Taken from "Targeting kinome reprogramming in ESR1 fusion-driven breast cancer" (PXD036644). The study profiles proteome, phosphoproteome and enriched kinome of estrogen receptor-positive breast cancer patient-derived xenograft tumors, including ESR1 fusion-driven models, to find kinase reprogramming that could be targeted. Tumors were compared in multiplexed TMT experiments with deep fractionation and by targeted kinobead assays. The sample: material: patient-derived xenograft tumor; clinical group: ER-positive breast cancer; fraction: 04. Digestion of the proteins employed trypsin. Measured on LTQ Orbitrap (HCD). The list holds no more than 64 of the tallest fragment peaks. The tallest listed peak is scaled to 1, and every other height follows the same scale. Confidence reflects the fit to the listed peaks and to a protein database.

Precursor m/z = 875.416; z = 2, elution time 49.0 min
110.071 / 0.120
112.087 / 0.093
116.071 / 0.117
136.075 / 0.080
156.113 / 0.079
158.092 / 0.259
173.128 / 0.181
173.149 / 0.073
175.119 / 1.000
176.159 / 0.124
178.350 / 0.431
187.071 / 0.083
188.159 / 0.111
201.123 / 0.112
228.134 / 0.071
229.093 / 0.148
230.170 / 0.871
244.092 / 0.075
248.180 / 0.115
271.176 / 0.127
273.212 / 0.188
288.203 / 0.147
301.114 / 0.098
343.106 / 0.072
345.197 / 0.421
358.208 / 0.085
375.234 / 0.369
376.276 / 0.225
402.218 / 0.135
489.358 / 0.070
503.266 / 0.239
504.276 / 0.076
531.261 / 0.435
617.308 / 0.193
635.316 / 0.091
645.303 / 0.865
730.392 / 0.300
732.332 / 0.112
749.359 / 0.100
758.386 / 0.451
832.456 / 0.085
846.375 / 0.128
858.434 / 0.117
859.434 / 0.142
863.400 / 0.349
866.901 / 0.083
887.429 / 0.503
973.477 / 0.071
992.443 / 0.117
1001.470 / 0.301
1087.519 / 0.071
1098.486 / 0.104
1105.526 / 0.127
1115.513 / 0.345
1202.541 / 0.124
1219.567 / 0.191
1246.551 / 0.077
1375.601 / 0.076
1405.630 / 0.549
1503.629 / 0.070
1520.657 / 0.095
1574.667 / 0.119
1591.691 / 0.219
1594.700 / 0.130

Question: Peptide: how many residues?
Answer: Residue count: 13.

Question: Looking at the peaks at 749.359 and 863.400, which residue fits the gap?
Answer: Delta = 114.041; match: asparagine (N) (residue mass 114.043).

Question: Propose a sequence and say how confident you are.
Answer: [TMT6plex]-DGENLENNMESLR
Reliability: 99%

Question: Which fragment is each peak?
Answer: immonium R-NH3 112.087, y1-NH3 158.092, SL-CO internal 173.128, y1 175.119, GE internal 187.071, SL internal 201.123, NL internal 228.134, NN internal 229.093, intact tag 230.170, EN internal 244.092, y2-NH3 271.176, y2 288.203, GEN internal 301.114, b1 345.197, y3-NH3 358.208, y3 375.234, b2 402.218, a3 503.266, y4 504.276, b3 531.261, y5-H2O 617.308, y5 635.316, b4 645.303, a5 730.392, y6-NH3 732.332, y6 749.359, b5 758.386, y7-NH3 846.375, a6 859.434, y7 863.400, precursor-NH3++ 866.901, b6 887.429, a7 973.477, y8 992.443, b7 1001.470, y9-H2O 1087.519, b8-NH3 1098.486, y9 1105.526, b8 1115.513, y10-NH3 1202.541, y10 1219.567, b9 1246.551, b10 1375.601, y12 1405.630

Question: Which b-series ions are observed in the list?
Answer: b1, b2, b3, b4, b5, b6, b7, b8, b9 and b10.